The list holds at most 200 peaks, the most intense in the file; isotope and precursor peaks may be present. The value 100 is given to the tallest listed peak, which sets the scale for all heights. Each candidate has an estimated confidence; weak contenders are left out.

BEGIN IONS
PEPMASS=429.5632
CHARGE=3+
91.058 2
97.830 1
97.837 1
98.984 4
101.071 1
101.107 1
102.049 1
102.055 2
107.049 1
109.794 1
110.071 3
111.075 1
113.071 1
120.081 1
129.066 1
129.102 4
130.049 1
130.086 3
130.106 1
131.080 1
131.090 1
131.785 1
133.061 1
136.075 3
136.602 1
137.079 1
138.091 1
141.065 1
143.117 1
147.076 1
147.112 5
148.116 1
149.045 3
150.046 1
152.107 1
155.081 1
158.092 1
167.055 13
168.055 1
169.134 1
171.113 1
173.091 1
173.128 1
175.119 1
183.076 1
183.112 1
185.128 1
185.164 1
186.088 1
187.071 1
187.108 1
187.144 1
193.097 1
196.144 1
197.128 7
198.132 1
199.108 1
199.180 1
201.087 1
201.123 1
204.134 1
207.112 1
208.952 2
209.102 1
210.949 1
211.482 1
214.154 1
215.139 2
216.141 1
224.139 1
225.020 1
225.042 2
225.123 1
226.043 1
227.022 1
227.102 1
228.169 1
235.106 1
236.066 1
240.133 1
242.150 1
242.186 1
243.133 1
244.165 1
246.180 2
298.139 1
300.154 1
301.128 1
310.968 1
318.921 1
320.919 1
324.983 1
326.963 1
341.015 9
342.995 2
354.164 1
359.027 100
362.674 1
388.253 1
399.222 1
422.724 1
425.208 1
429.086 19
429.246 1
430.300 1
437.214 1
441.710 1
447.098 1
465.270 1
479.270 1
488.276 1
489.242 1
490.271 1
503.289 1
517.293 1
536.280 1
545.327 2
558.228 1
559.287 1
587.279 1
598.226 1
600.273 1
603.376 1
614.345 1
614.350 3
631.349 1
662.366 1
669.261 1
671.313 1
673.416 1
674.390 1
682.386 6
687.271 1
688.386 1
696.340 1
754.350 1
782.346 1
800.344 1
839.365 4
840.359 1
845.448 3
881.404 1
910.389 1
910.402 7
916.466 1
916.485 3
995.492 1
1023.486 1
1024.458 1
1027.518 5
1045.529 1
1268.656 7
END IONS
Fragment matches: 101.071: a(1), 101.107: immonium K, 102.055: immonium E, 110.071: immonium H, 111.075: immonium H iso1, 129.102: y(1)-H2O, 130.086: y(1)-NH3, 130.106: y(1)-H2O iso1, 131.090: y(1)-NH3 iso1, 136.075: immonium Y, 137.079: immonium Y iso1, 147.112: y(1), 148.116: y(1) iso1, 214.154: a(2), 224.139: b(2)-H2O, 225.123: b(2)-NH3, 228.169: y(2)-H2O, 242.150: b(2), 246.180: y(2), 300.154: int(DAI), 354.164: b(3)-NH3, 362.674: b(6)-H2O^2, 399.222: int(DAIV), 437.214: int(HDAI), 545.327: y(5), 587.279: b(5)-H2O, 682.386: y(6), 839.365: b(7)-H2O, 845.448: y(7), 910.402: b(8)-H2O, 916.485: y(8), 1023.486: b(9)-H2O, 1027.518: y(9)-H2O, 1045.529: y(9)
Candidate: QLEAYHDAIVK
Match confidence: 99%
Elemental formula: C58H91N15O18; Monoisotopic mass: 1285.6667 Da; Mass error: +0.9 ppm; Explained intensity: 23%; Bond coverage: 7 of 10; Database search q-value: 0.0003

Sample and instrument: The sample material stems from Flavobacterium johnsoniae. Recorded for this sample: strain: CJ1827 (streptomycin-resistant derivative of ATCC 17061); material: cell lysate; medium: Casitone Yeast Extract (CYE); extract: anti-GFP co-immunoprecipitation after DSSO cross-linking. The protein sample was treated with trypsin for digestion. The peptides were measured on Q Exactive Plus. Peaks come from MaxQuant's processed lists, in which most multiply charged fragments are given as 1+.